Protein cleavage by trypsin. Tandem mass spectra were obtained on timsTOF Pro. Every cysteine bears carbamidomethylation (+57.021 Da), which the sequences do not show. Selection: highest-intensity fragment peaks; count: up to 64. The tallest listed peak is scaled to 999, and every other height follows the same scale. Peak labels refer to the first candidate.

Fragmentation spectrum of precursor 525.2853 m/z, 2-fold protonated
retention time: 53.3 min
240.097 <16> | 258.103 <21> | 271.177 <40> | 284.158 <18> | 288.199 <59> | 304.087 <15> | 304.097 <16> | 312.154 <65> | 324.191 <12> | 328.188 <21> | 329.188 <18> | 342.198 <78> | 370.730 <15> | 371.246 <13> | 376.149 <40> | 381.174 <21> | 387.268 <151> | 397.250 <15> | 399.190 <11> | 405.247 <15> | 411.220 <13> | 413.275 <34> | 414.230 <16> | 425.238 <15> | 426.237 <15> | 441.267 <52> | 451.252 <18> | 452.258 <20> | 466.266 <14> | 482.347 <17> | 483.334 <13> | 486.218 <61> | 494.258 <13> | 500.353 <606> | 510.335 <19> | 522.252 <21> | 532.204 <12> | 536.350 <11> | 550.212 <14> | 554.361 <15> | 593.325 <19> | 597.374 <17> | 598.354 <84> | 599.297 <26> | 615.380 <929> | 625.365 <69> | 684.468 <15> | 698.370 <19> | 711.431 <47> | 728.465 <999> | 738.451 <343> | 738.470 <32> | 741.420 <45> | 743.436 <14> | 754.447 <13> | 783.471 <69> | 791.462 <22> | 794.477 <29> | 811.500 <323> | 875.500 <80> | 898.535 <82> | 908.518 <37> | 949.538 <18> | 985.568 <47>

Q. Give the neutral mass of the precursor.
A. The neutral mass is 1048.556 Da, from (m/z − 1.00728) × 2.

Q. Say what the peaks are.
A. 288.199 (y2 +LR) | 387.268 (y3 +V) | 500.353 (y4 +L) | 615.380 (y5 +D) | 728.465 (y6 +L) | 875.500 (y7 +M[+15.9949]) | 550.212 (b5) | 271.177 (y2-17) | 482.347 (y4-18) | 483.334 (y4-17) | 597.374 (y5-18) | 598.354 (y5-17) | 711.431 (y6-17) | 811.500 (y7-64) | 898.535 (y8-64) | 304.097 (b3-18) | 486.218 (b5-64) | 532.204 (b5-18) | 599.297 (b6-64) | 698.370 (b7-64) | 342.198 (int(LDL)) | 376.149 (int(M[+15.9949]LD)) | 441.267 (int(LDLV))

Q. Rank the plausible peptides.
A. {"SSM[+15.9949]LDLVLR": "99%"}

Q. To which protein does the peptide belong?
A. Low-density lipoprotein receptor-related protein 2-like isoform X2 (LOC113072713, A0A6P6MYQ4, Carassius auratus), residues 896 to 904.

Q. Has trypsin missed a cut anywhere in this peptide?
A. None were missed.

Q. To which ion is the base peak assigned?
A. m/z 728.465 is assigned as y6, that is, the last 6 residues (LDLVLR), charge 1+.